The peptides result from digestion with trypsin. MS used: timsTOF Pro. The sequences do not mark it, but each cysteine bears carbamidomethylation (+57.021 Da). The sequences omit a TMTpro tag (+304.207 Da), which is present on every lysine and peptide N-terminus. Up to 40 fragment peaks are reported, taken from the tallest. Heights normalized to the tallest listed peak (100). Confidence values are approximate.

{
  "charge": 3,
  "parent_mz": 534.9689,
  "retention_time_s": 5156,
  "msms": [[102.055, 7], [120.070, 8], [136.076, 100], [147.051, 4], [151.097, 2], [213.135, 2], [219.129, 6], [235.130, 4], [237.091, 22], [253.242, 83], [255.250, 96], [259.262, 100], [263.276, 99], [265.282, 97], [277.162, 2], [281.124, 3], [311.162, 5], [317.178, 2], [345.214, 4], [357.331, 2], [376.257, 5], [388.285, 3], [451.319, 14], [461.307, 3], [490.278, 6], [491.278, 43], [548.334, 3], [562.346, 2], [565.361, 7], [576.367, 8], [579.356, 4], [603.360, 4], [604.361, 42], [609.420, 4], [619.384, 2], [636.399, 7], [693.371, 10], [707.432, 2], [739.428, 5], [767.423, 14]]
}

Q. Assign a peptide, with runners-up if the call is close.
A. ADLYEAANK
Probability correct: 99%
Alternative assignments: none

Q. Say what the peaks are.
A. 451.319 [y1]; 565.361 [y2]; 636.399 [y3]; 707.432 [y4]; 491.278 [b2]; 604.361 [b3]; 767.423 [b4]; 548.334 [y2-NH3]; 576.367 [a3]; 739.428 [a4]; 102.055 [immonium E]; 136.076 [immonium Y]

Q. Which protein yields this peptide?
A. Prostaglandin E synthase 2 (Ptges2, A0A8C2M156), residues 304 to 312 (other genes whose proteins hold it: 1).

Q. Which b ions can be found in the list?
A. b2, b3 and b4.

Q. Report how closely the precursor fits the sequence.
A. The theoretical m/z is 534.9709, which gives an error of -3.8 ppm.